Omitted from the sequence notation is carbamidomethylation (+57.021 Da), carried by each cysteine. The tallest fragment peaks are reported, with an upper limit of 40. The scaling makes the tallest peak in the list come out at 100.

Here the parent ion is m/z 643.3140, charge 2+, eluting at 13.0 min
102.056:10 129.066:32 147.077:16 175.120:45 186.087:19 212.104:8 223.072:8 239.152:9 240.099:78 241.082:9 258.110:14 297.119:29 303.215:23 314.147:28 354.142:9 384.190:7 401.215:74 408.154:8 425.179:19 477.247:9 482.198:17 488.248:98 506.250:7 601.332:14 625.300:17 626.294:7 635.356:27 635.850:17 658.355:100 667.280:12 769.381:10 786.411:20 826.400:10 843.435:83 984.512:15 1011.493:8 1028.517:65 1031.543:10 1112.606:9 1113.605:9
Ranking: {"EQGQGQGLSPER": "99%"}
Modified residues: none; Error: +5.9 ppm; Explained intensity: 77%; Bond coverage: 8 of 11; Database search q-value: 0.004; Organism: Mus musculus; Cleavage: one end was not made by the enzyme; Stretches of unproven order: E1-Q2, G3-Q4, P10-E11
Labelled peaks:
| m/z | ion |
|---|---|
| 102.06 | a_1 |
| 175.12 | y_1 |
| 186.09 | internal QG |
| 240.10 | b_2-H2O |
| 241.08 | b_2-NH3 |
| 258.11 | b_2 |
| 297.12 | b_3-H2O |
| 314.15 | internal QGQ |
| 384.19 | y_3-NH3 |
| 401.22 | y_3 |
| 425.18 | b_4-H2O |
| 477.25 | y_9-H2O++ |
| 482.20 | b_5-H2O |
| 488.25 | y_4 |
| 506.25 | y_10-NH3++ |
| 601.33 | y_5 |
| 658.36 | y_6 |
| 667.28 | b_7-H2O |
| 769.38 | y_7-NH3 |
| 786.41 | y_7 |
| 843.44 | y_8 |
| 1011.49 | y_10-NH3 |
| 1028.52 | y_10 |

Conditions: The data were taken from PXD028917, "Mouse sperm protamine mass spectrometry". The biological material was derived from Mus musculus. The study looks for post-translational modifications on mouse protamine 1 to begin to understand the role of conserved non-arginine residues in sperm DNA compaction. Acid-extracted sperm protein was gel-separated, and the protamine band was digested with three different proteases, each analysed separately by LC-MS/MS. Experimental condition: material: sperm; extract: acid-extracted protein, gel band of protamine 1 and 2. Digestion: trypsin. The mass spectrometer was Q Exactive.